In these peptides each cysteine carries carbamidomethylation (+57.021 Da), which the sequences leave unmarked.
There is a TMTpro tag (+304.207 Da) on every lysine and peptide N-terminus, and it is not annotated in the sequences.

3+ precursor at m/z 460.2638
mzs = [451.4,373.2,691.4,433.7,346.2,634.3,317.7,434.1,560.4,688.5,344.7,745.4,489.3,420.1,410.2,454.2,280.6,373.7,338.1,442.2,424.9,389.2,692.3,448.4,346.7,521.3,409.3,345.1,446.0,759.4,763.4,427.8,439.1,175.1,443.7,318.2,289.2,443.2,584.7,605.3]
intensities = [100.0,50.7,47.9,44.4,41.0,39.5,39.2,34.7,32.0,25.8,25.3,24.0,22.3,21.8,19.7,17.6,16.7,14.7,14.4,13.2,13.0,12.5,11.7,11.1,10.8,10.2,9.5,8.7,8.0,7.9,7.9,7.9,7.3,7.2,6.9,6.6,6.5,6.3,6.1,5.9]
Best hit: IAAQGPQAYR
Chance of being right: 0.99
Next best: none
Modifications: only the fixed ones
Elemental formula: C55[13C]7H100N16[15N]2O17
Calculated monoisotopic mass: 1377.7689 Da
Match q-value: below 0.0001
Source protein: Alkaline phosphatase (KY5_4199c, A0A291QCJ4)
Location: 431-440
Order taken from the database: I1-A2, P6-Q7
Peak annotations:
b5^2: 373.2
y6: 691.4
y6^2: 346.2
y5: 634.3
y5^2: 317.7
b3: 560.4
b4: 688.5
b5: 745.4
b2: 489.3
y7^2: 410.2
y2: 338.1
y6 iso1: 692.3
b8^2: 521.3
y3: 409.3
y8^2: 446.0
y1: 175.1

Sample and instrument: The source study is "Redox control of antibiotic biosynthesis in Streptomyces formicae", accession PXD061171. Organism of origin: Streptomyces formicae. Sample details: material: whole-cell biomass; medium: SFM agar; time: 5 days growth. Protease: trypsin. MS2 spectra: CID, acquired on Orbitrap Eclipse. Expect fragment mass errors of up to 0.5 m/z.